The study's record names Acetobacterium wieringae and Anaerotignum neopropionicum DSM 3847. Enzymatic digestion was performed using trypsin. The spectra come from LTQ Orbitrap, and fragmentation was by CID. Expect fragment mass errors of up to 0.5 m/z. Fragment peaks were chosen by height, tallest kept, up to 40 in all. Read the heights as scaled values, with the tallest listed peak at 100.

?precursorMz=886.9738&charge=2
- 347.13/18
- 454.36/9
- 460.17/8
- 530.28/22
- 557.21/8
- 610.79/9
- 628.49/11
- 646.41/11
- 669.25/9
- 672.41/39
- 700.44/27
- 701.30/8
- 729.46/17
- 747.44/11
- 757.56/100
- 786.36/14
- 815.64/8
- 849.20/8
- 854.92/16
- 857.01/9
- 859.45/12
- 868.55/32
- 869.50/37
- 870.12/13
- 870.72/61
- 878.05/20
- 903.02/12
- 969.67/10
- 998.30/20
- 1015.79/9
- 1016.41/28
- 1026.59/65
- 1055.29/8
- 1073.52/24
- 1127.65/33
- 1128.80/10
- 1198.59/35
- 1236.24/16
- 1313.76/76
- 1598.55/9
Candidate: C[Carbamidomethyl]EGIDATGVIGGIELLR, 0.90
PTMs: carbamidomethylation on C1 | Elemental formula: C75H129N21O26S | Error: +10.8 ppm | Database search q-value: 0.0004 | Neutral mass: 1771.933 Da | Order not fixed by the main ion series: C1-G3, G12-I13, E14-R17
Peaks accounted for: 757.56: y7, 1313.76: y13, 1026.59: y10, 870.72: y8, 1198.59: y12, 1127.65: y11, 1016.41: b10, 700.44: y6, 1073.52: b11, 530.28: y4, 878.05: precursor-H2O^2, 347.13: b3, 729.46: b7-H2O, 786.36: b8-H2O, 646.41: b6, 747.44: b7, 969.67: y9, 1128.80: y11+i, 460.17: b4, 557.21: b5-H2O, 701.30: y6+i